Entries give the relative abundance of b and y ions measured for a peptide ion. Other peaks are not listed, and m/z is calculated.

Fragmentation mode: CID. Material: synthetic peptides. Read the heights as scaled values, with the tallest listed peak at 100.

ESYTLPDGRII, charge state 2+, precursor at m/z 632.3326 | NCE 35
458.31 3 = y4+
481.19 2 = b4+
510.24 2 = b9++
524.30 2 = y9++
566.79 16 = b10++
567.81 4 = y10++
573.34 3 = y5+
594.28 23 = b5+
670.39 100 = y6+
783.47 4 = y7+
884.52 3 = y8+
1019.48 1 = b9+

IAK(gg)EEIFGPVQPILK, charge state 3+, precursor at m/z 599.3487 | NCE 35
185.13 2 = b2+
260.20 1 = y2+
373.28 2 = y3+
397.76 100 = y7++
399.72 7 = b6++
426.27 71 = y8++
427.27 5 = b3+
470.33 21 = y4+
473.26 24 = b7++
499.81 73 = y9++
501.77 26 = b8++
550.29 2 = b9++
556.31 8 = b4+
620.87 3 = y11++
663.86 9 = b11++
685.35 11 = b5+
697.46 8 = y6+
768.92 3 = b13++
794.51 67 = y7+
798.44 42 = b6+
806.46 48 = y13++
825.47 10 = b14++
841.98 8 = y14++
851.53 40 = y8+
945.50 26 = b7+
998.60 8 = y9+
1002.53 24 = b8+

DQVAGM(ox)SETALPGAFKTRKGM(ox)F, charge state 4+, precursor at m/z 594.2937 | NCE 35
244.09 15 = b2+
343.16 8 = b3+
344.19 1 = y8+++
414.20 4 = b4+
419.23 5 = y11+++
514.28 2 = y14+++
551.30 2 = y9++
557.30 1 = y15+++
618.26 1 = b6+
628.33 32 = y11++
635.32 4 = y17+++
654.34 27 = y5+
678.00 100 = y19+++
684.88 5 = y12++
688.02 1 = b20+++
705.29 24 = b7+
711.03 1 = y20+++
720.40 11 = y13++
737.03 2 = b21+++
770.92 30 = y14++
835.44 4 = y15++
878.96 5 = y16++
1006.41 4 = b10+